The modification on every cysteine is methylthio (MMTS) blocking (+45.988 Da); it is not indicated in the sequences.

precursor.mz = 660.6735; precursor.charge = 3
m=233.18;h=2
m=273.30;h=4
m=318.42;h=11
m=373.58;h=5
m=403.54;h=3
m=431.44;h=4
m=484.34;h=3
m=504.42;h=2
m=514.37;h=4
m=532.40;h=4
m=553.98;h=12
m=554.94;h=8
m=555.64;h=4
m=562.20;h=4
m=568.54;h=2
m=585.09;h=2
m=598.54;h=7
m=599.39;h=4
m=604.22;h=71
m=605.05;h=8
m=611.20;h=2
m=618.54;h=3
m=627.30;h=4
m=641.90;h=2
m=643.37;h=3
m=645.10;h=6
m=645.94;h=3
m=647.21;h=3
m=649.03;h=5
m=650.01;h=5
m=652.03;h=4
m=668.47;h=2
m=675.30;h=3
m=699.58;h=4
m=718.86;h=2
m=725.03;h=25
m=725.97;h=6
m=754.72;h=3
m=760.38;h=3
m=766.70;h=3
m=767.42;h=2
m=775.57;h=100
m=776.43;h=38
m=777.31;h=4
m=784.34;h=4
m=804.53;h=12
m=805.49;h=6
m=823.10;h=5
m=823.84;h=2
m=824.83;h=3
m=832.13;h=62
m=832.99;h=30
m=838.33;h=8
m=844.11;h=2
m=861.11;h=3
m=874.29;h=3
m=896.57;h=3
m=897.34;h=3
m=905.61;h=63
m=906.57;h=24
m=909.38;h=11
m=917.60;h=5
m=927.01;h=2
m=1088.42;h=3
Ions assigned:
* 784.34 = y6
* 553.98 = y9++
* 668.47 = y11++
* 725.03 = y12++
* 775.57 = y13++
* 832.13 = y14++
* 905.61 = y15++
* 604.22 = y15+++
* 431.44 = b4
* 532.40 = b5
* 804.53 = b14++
* 861.11 = b15++
* 917.60 = b16++
* 514.37 = b5-H2O
* 909.38 = b16-NH3++
* 318.42 = b3 or y5++
Rank 1: GLFITINDKGHCFDLLK (prob. 0.99)
Theoretical neutral mass: 1979.0009 Da; Explained intensity: 60%; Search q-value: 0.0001; From protein: Malic enzyme (BEMITA_LOCUS8305, A0A9P0C904); Protein positions: 168-184; Neutral mass: 1978.999 Da; Residues the ladder does not order: G1-L2, N7-D8, K9-H11, C12-D14

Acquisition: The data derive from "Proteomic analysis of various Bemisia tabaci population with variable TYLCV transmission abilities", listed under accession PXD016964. The sample was obtained from Bemisia tabaci. Adults ground in liquid nitrogen, TCA-acetone precipitation, urea solubilisation, DTT reduction, MMTS blocking, trypsin digestion, SPE desalting; nanoLC C18 on LTQ Orbitrap Velos, top-10 DDA, triplicate injections with blanks. Sample details: material: whole adult insects; medium: cotton seedlings. Digestion protease: trypsin. Instrument used: LTQ Orbitrap Velos. Expect fragment mass errors of up to 0.5 m/z.